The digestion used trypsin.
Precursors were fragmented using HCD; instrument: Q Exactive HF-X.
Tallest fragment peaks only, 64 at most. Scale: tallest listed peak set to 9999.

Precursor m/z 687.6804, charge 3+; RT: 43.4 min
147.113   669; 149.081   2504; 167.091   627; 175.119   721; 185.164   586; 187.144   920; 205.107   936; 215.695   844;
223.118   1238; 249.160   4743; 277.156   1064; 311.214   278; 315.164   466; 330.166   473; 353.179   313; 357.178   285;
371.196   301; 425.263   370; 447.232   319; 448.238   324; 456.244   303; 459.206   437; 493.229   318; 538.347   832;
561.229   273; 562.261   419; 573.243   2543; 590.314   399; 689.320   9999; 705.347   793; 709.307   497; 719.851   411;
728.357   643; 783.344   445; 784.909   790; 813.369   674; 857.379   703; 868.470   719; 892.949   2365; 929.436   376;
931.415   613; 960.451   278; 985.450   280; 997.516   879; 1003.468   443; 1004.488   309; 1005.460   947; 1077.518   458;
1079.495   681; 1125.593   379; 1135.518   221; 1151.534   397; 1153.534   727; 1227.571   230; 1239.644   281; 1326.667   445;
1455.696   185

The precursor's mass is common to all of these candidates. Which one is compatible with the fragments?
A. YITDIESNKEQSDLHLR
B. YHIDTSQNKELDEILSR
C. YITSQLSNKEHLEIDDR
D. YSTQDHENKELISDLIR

It's A: YITDIESNKEQSDLHLR. Matching the b and y ions to the spectrum gives 14 for A, 1 for B, 3 for C and 1 for D.

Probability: 99%
Interpreted peaks: y1 = 175.119, a2 = 249.160, b2 = 277.156, internal ITD = 330.166, y3 = 425.263, b4 = 493.229, y4 = 538.347, y12-NH3(2+) = 719.851, y12(2+) = 728.357, y13(2+) = 784.909, y7 = 868.470, y15(2+) = 892.949, y8 = 997.516, y9 = 1125.593, y10 = 1239.644, y11 = 1326.667, y12 = 1455.696